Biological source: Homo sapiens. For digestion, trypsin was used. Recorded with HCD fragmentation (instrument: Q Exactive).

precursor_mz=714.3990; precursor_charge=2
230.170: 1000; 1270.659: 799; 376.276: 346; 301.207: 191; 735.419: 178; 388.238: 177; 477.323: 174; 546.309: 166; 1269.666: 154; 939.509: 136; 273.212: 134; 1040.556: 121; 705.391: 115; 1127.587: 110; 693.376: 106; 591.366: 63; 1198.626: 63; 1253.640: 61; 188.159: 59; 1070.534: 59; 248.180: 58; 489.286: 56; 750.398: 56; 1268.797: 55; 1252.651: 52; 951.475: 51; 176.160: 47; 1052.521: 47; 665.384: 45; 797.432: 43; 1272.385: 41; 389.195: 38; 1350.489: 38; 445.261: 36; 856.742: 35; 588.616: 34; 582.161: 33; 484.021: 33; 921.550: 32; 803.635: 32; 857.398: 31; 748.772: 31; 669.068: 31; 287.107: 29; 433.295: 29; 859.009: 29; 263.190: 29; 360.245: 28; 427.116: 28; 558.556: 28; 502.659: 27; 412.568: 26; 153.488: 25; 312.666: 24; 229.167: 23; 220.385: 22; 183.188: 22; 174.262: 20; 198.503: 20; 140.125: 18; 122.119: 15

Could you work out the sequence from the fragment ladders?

A neutral mass of 1426.783 Da follows from the precursor at m/z 714.3990 with charge 2+.

y ladder, starting at 19.018 for water plus a proton, read from the C-terminus:
y1 376.276: +357.258 = K(+229.16)
y2 477.323: +101.047 = T
y3 591.366: +114.043 = N
y5 735.419: +144.053 = tentatively G + S, order unknown
y7 939.509: +204.090 = tentatively F + G, order unknown
y8 1040.556: +101.047 = T
y9 1127.587: +87.031 = S
Remaining mass between the last y ion and MH+: 300.20 = A with the terminal +229.16

b ions, from the N-terminus, starting at a proton (1.007):
b1 301.207: +300.200 = A with the terminal +229.16
b2 388.238: +87.031 = S
b3 489.286: +101.048 = T
b4 546.309: +57.023 = G
b5 693.376: +147.067 = F
b6 750.398: +57.022 = G
b8 951.475: +201.077 = tentatively N + S, order unknown
b9 1052.521: +101.046 = T
Interval from the last b ion to the full peptide (MH+ less H2O): 357.26 = K(+229.16)

The complement of y 591.366 lies 87.03 from b 750.398: S

Sequence matched: (+229.16)-ASTGFGSNTK(+229.16) (theoretical mass 1426.782 Da).

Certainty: 0.99
Annotated peaks:
whole tag 230.170
y1 376.276
b1 301.207
y5 735.419
b2 388.238
y2 477.323
b4 546.309
y7 939.509
a1 273.212
y8 1040.556
precursor-H2O++ 705.391
y9 1127.587
b5 693.376
y3 591.366
b3 489.286
b6 750.398
b8 951.475
b9 1052.521
a5 665.384
a2 360.245